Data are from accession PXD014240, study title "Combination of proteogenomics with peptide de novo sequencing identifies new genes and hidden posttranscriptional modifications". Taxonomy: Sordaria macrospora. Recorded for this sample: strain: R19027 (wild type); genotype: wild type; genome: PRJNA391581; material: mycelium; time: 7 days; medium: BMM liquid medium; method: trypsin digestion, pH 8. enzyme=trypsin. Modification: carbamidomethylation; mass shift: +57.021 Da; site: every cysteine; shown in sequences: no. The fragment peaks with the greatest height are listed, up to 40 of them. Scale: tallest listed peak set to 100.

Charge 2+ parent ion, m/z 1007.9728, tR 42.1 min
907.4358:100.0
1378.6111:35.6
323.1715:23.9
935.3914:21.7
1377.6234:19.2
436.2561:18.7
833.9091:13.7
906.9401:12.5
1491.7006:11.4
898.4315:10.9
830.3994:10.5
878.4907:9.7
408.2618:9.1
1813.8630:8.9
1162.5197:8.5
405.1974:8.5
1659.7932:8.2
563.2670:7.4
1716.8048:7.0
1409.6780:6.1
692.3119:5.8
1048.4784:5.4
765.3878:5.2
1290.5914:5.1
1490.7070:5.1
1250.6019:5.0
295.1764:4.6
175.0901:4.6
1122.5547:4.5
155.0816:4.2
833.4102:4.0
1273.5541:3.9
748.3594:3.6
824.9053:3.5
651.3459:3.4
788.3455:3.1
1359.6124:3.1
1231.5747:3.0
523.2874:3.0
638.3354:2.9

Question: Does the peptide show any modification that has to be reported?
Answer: No, none.

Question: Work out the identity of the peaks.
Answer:
mz,ion
405.20,y3 +KEE
563.27,y5 +GT
692.31,y6 +E
935.39,y9 +GGE
1048.48,y10 +I
1162.52,y11 +N
1290.59,y12 +Q
1377.62,y13 +S
1490.71,y14 +I
906.94,y18^2
638.34,b7
1273.55,y12-NH3
1359.61,y13-H2O
898.43,y18-NH3^2
1491.70,b16-H2O
175.09,a2
323.17,internal-PGPA
436.26,internal-PGPAI
523.29,internal-PGPAIS

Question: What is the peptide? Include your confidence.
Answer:
  AMPGPAISQNIGGEEGTKEE 99%

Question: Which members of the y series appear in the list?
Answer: y3, y5, y6, y9, y10, y11, y12, y13, y14 and y18.

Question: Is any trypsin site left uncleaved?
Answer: The chain stayed uncut after K18, which makes 1.

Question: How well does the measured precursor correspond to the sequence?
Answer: Theory gives m/z 1007.9729; the error is then -0.1 ppm.